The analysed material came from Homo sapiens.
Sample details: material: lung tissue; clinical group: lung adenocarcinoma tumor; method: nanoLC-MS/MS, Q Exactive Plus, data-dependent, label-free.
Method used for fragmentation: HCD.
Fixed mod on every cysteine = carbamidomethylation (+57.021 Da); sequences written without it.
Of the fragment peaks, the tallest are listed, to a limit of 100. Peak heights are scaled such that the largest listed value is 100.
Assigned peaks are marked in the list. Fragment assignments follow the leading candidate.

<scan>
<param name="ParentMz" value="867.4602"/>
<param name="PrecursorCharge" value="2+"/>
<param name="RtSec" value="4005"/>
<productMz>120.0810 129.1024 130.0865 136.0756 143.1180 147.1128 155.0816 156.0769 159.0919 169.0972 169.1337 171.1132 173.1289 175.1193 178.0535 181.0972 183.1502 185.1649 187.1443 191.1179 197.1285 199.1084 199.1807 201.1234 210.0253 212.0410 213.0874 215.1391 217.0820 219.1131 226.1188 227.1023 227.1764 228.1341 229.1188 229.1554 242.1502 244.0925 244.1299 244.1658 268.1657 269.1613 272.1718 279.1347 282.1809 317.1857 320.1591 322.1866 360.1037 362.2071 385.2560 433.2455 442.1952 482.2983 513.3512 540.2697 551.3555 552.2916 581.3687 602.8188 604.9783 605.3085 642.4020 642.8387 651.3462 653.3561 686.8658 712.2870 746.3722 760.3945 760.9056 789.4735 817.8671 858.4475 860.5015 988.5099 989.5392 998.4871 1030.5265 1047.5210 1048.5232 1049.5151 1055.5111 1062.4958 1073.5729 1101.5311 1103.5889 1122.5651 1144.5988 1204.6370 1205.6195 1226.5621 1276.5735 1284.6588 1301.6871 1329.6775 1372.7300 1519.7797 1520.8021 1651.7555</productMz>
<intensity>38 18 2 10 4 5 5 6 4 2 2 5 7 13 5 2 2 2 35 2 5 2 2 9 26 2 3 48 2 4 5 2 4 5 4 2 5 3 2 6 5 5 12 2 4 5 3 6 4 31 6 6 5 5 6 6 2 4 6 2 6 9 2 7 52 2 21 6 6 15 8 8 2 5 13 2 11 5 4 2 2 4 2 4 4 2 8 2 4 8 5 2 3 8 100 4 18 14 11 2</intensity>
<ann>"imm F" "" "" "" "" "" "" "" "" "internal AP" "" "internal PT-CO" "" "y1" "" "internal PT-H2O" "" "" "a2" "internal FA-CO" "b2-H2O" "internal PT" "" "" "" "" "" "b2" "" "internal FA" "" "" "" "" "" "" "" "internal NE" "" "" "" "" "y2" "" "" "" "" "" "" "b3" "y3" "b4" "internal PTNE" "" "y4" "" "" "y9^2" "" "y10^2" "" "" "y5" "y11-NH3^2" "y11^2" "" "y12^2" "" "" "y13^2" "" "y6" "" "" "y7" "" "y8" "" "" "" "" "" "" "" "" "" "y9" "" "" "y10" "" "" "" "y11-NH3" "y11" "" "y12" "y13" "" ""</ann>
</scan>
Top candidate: TLFAPTNEAFEKLPR
Assignment confidence: confident, 99%
Runners-up: nothing close
PTMs: none
Precursor error: -5.2 ppm
Explained intensity: 62%
Protein's organism: Homo sapiens
Order not shown by the fragments: T1-L2